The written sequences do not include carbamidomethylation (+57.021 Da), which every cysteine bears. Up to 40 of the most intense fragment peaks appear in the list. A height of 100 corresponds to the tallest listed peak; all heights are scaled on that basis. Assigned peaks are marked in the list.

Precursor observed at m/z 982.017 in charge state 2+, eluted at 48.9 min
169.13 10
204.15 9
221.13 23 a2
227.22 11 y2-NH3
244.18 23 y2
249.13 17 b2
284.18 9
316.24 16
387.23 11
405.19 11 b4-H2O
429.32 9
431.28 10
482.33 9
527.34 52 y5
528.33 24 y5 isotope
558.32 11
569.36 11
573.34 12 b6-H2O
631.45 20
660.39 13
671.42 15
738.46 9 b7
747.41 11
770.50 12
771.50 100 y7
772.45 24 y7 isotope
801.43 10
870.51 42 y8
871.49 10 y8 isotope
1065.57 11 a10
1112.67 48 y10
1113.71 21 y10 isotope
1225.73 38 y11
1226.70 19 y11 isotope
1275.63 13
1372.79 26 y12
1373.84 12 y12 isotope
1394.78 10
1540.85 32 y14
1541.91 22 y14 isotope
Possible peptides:
* TFSSPAFIEIVPFPGEPK: 99%
Modified residues: none
Theoretical neutral mass: 1962.0139 Da
Share of listed intensity explained: 74%
Protein's organism: Nitrosopumilus maritimus
Stretches of unproven order: T1-F2, P5-A6, E9-I10, P12-F13, P14-E16, P17-K18

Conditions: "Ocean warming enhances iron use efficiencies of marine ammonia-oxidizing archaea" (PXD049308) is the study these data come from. The sample originates from Nitrosopumilus maritimus SCM1. The study asks how growth temperature and iron availability interact to shape iron requirements and iron use efficiency in the marine ammonia-oxidizing archaeon Nitrosopumilus maritimus SCM1. Cultures were grown at 23, 27 and 32 °C under low-iron (250 nM) and high-iron (1.25 µM) conditions, and whole-cell proteomes were compared. Sample conditions: strain: SCM1; material: whole cells; medium: trace metal clean medium with 1 mM ammonia. Digested with trypsin. Instrument for these spectra: Orbitrap Fusion. Fragment masses are of low resolution, good to about 0.5 m/z.